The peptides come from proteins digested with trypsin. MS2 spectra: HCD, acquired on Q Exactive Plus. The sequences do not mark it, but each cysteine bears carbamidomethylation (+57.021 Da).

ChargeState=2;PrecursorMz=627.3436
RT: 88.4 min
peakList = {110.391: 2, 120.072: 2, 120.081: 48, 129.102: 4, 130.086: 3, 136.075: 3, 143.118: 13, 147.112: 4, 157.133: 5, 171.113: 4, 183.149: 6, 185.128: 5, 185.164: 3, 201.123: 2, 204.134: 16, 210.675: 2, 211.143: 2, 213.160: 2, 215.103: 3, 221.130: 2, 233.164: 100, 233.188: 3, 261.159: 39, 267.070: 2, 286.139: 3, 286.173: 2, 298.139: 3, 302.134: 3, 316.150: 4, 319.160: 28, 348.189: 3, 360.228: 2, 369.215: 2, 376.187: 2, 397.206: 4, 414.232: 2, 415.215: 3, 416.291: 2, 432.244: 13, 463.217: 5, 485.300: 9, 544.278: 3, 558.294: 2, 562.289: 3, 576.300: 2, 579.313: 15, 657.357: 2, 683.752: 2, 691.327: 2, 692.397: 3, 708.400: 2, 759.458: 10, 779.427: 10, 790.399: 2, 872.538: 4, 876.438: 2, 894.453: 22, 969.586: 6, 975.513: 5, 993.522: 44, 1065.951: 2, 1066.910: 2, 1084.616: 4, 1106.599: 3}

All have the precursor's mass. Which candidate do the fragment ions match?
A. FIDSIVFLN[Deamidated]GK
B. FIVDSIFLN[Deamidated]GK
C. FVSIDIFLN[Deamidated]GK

The answer is FIVDSIFLN[Deamidated]GK, option B. Totals of matched b and y ions: 11 for A, 13 for B and 8 for C.

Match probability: 99%
Ion assignments: 120.081 [immonium F]; 129.102 [y1-H2O]; 130.086 [y1-NH3]; 147.112 [y1]; 185.164 [int IV-CO]; 201.123 [int SI]; 204.134 [y2]; 213.160 [int IV]; 215.103 [int VD]; 233.164 [a2]; 261.159 [b2]; 286.139 [int LN[Deamidated]G]; 298.139 [int DSI-H2O]; 302.134 [y3-NH3]; 316.150 [int DSI]; 319.160 [y3]; 348.189 [int SIF]; 360.228 [b3]; 376.187 [int FLN[Deamidated]]; 414.232 [y4-H2O]; 415.215 [y4-NH3]; 432.244 [y4]; 463.217 [int DSIF]; 544.278 [b5-H2O]; 562.289 [b5]; 579.313 [y5]; 657.357 [b6-H2O]; 692.397 [y6]; 779.427 [y7]; 876.438 [y8-H2O]; 894.453 [y8]; 975.513 [y9-H2O]; 993.522 [y9]; 1106.599 [y10]